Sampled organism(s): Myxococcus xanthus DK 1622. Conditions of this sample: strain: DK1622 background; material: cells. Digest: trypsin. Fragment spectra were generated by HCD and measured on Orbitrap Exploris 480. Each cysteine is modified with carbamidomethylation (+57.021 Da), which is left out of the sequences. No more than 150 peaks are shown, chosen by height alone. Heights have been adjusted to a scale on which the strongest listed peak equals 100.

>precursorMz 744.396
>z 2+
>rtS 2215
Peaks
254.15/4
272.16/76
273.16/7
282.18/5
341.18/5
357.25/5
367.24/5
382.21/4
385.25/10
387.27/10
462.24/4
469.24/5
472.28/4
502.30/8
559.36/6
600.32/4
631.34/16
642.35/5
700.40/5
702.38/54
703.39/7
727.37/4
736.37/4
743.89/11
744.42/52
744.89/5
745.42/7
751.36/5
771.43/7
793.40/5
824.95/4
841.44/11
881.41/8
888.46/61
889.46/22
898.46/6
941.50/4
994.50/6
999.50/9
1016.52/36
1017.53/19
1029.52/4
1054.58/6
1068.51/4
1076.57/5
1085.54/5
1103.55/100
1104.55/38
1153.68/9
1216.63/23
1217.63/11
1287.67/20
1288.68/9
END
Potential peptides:
  SLALSQWAEDLVR: 99%
PTMs: none
Formula: C66H106N18O21
Theoretical neutral mass: 1486.7780 Da
Bond coverage: 9 of 12
Observed mass: 1486.777 Da
Ions assigned: b3-H2O (254.15); b3 (272.16); b3+i (273.16); a4 (357.25); b4-H2O (367.24); b4 (385.25); y3 (387.27); b5 (472.28); y4 (502.30); y5 (631.34); y6 (702.38); y6+i (703.39); y7 (888.46); y7+i (889.46); y8-NH3 (999.50); y8 (1016.52); y9-H2O (1085.54); y9 (1103.55); y9+i (1104.55); y10 (1216.63); y10+i (1217.63); y11 (1287.67); y11+i (1288.68)